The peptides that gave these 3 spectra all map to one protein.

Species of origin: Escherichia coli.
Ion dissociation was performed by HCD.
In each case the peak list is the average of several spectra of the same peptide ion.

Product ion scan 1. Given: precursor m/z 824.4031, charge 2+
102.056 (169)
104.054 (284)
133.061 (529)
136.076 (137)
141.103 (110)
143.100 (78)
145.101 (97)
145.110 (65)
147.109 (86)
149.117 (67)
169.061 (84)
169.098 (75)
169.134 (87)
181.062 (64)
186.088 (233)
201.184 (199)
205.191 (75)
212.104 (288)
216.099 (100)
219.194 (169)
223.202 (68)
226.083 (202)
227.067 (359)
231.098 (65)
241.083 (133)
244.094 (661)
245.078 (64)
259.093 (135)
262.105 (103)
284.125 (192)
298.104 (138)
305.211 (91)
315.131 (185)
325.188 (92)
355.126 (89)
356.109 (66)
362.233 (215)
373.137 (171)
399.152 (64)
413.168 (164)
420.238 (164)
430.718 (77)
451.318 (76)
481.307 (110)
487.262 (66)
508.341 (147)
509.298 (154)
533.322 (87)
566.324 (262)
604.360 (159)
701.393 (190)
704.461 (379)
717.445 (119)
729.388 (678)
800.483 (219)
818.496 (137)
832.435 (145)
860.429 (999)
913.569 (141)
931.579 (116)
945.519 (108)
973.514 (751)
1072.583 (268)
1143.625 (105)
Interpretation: (+304.21)-GFGYMLVANEEN, firm, 99%
Assignments: 860.43 (b5); 973.51 (b6); 729.39 (b4); 244.09 (y2-H2O); 133.06 (y1); 104.05 (Imm-M); 1072.58 (b7); 566.32 (b3); 186.09 (internal AN); 362.23 (b1); 701.39 (a4); 315.13 (internal ANE); 373.14 (y3-H2O); 102.06 (Imm-E); 509.30 (b2); 832.44 (a5); 136.08 (Imm-Y); 259.09 (internal EE); 241.08 (internal EE-H2O); 481.31 (a2); 945.52 (a6); 1143.63 (b8); 262.11 (y2); 305.21 (whole tag); 231.10 (internal EE-CO); 245.08 (y2-NH3)

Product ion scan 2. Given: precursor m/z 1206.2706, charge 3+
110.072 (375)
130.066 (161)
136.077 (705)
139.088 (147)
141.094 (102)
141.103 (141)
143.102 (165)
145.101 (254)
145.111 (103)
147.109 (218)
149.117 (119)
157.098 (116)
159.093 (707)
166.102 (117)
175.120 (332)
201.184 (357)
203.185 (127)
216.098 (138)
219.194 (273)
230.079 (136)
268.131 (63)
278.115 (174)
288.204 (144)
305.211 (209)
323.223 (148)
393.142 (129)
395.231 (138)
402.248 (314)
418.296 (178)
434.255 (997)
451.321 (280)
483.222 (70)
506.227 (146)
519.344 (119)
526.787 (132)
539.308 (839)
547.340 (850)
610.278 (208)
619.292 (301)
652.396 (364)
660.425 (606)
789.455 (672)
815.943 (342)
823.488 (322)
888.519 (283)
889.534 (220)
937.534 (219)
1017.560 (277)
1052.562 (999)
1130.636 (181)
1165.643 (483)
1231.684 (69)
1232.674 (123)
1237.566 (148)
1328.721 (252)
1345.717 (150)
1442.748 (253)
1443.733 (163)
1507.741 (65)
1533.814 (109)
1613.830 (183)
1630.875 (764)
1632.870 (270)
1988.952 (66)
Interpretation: (+304.21)-EILYNDIYNWDNEPSTNTLEVHIHNLR, firm, 99%
Assignments: 1052.56 (b6); 434.26 (b1); 547.34 (b2); 539.31 (y4); 1630.88 (y14); 159.09 (Imm-W); 136.08 (Imm-Y); 789.46 (y6); 660.43 (b3); 1165.64 (b7); 110.07 (Imm-H); 652.40 (y5); 815.94 (y14^2); 175.12 (y1); 823.49 (b4); 402.25 (y3); 888.52 (y7); 1017.56 (y8); 1442.75 (b9); 1328.72 (b8); 889.53 (y7 M+1); 937.53 (b5); 305.21 (whole tag); 1613.83 (y14-NH3); 1130.64 (y9); 278.12 (internal YN); 1443.73 (b9 M+1); 1345.72 (y11); 506.23 (internal LYND); 288.20 (y2); 216.10 (internal TN); 395.23 (y6^2); 230.08 (internal ND); 393.14 (internal YND); 519.34 (a2); 1533.81 (y13); 1231.68 (y10); 1988.95 (y17)

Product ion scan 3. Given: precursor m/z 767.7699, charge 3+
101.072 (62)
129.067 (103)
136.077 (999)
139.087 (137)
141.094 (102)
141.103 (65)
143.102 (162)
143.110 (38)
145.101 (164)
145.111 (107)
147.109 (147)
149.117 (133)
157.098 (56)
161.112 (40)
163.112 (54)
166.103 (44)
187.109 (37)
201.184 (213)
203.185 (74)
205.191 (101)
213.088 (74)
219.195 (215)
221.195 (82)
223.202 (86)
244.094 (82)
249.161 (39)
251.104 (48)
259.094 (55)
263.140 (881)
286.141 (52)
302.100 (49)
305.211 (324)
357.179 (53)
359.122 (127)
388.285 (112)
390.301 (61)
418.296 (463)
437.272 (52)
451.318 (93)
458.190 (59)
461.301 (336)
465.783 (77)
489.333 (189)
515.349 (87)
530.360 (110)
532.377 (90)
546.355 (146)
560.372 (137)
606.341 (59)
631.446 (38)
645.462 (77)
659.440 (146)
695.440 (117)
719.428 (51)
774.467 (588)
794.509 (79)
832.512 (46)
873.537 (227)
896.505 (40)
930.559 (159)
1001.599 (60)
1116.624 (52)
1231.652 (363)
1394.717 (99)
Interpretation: (+304.21)-IAGLDVGADDYLVK(+304.21)PF, firm, 99%
Assignments: 136.08 (Imm-Y); 263.14 (y2); 774.47 (b5); 418.30 (b1); 1231.65 (b10); 305.21 (whole tag); 873.54 (b6); 489.33 (b2); 930.56 (b7); 546.36 (b3); 659.44 (b4); 359.12 (internal GADD); 695.44 (y3); 530.36 (internal K(+304.21)P); 129.07 (internal AG); 1394.72 (b11); 532.38 (internal VK(+304.21)); 244.09 (internal GAD); 794.51 (y4); 645.46 (internal LVK(+304.21)); 101.07 (internal AG-CO); 390.30 (a1); 1001.60 (b8); 157.10 (internal VG); 357.18 (internal AGLD); 286.14 (internal GLD); 1116.62 (b9); 302.10 (internal ADD); 631.45 (a4)

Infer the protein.
Transcriptional regulatory protein BasR (basR, P30843).

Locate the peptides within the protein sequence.
IAGLDVGADDYLVKPF (88-103), EILYNDIYNWDNEPSTNTLEVHIHNLR (172-198), GFGYMLVANEEN (211-222).

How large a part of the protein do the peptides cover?
They cover 55 of 222 residues (25%).